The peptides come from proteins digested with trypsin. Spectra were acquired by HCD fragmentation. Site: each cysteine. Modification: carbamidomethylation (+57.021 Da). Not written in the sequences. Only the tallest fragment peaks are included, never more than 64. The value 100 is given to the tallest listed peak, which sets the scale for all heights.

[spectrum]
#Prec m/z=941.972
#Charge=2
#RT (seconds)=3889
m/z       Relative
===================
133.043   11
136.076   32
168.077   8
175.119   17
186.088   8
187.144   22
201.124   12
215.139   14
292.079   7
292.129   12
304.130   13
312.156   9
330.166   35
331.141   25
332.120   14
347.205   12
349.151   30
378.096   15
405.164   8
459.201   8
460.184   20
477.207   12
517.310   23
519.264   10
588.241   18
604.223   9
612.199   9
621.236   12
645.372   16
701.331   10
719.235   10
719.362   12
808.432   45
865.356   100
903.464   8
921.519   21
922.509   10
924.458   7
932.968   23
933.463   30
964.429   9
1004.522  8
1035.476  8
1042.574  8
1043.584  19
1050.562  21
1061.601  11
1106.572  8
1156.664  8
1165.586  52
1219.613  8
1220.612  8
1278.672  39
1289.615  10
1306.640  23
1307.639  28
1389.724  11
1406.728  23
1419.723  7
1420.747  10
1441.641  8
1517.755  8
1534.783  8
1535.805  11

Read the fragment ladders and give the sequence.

In neutral form, the 2+ precursor at m/z 941.972 has a mass of 1881.929 Da.

y ladder from the C-terminus, baseline water + proton = 19.018:
y1 175.119: +156.101 = R
y3 347.205: +172.086 = tentatively A + T, order unknown
y5 517.310: +170.105 = tentatively A + V, or G + L/I, order unknown
y6 645.372: +128.062 = Q
y7 808.432: +163.060 = Y
y8 921.519: +113.087 = L/I
y9 1050.562: +129.043 = E
y10 1165.586: +115.024 = D
y11 1278.672: +113.086 = L/I
y12 1406.728: +128.056 = Q
y13 1534.783: +128.055 = Q
Whole peptide (MH+) minus the last y ion: 348.15 = an unread stretch

b fragments, read from the N-terminus, starting with one proton (1.007):
b2 186.088: +185.081 = tentatively A + N, or G + Q, order unknown
b3 349.151: +163.063 = Y
b4 477.207: +128.056 = Q

From these steps alone: [185.081]YQQLDELYQ[170.105][172.086]R. Read L as L or I.

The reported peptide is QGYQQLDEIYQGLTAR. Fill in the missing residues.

The gap of 185.081 is QG, calculated 185.080.
The gap of 170.105 is GL, calculated 170.106.
The gap of 172.086 is TA, calculated 172.085.
Whole peptide: calculated 1881.922 Da, measured 1881.929.

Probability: 0.99
Peaks accounted for: imm. Y at 136.076 | b2-H2O+ at 168.077 | y1+ at 175.119 | b2+ at 186.088 | int LT-CO at 187.144 | int LT at 215.139 | int YQ at 292.129 | b3-H2O+ at 331.141 | y3+ at 347.205 | b3+ at 349.151 | b4-H2O+ at 459.201 | b4-NH3+ at 460.184 | b4+ at 477.207 | y5+ at 517.310 | b5-NH3+ at 588.241 | y6+ at 645.372 | b6-NH3+ at 701.331 | y7+ at 808.432 | y8+ at 921.519 | precursor-H2O++ at 932.968 | precursor-NH3++ at 933.463 | y9+ at 1050.562 | y10+ at 1165.586 | y11+ at 1278.672 | y12+ at 1406.728 | y13-NH3+ at 1517.755 | y13+ at 1534.783
Looks chimeric with: AVCMLSNTTAIAEAWSR (2+), giving y8+ at 903.464 | y9+ at 1004.522 | y11+ at 1219.613 | y12+ at 1306.640 | y13+ at 1419.723